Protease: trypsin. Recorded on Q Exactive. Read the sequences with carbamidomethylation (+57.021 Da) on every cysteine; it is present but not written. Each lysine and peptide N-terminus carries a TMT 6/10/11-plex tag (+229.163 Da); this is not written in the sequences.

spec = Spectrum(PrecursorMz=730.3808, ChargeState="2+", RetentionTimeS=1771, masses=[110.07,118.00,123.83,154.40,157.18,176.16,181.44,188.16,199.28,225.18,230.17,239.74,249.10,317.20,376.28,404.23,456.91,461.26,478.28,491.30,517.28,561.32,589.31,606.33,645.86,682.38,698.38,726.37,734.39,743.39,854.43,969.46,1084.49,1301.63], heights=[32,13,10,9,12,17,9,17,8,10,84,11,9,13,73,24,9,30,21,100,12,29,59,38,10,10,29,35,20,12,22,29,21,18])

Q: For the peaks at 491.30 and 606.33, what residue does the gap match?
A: The spacing of 115.03 matches asparagine (N) with deamidation, whose residue mass is 115.03.

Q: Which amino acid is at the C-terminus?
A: It is lysine (K).

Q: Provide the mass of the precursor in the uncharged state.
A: Applying (m/z − 1.00728) × 2 yields 1458.747 Da.

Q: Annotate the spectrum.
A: y1 = 376.28 | y2 = 491.30 | y3 = 606.33 | y4 = 734.39 | b1 = 317.20 | b2 = 404.23 | b3 = 461.26 | b4 = 589.31 | b5 = 726.37 | b6 = 854.43 | b7 = 969.46 | b8 = 1084.49 | a4 = 561.32 | a5 = 698.38 | imm H = 110.07 | cleaved tag = 230.17

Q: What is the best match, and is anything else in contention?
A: SSGQHQN[+0.9840]DK (99%)

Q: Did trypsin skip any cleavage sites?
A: Count: 0.

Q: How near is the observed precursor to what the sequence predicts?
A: Error +0.1 ppm vs. calculated m/z 730.3807.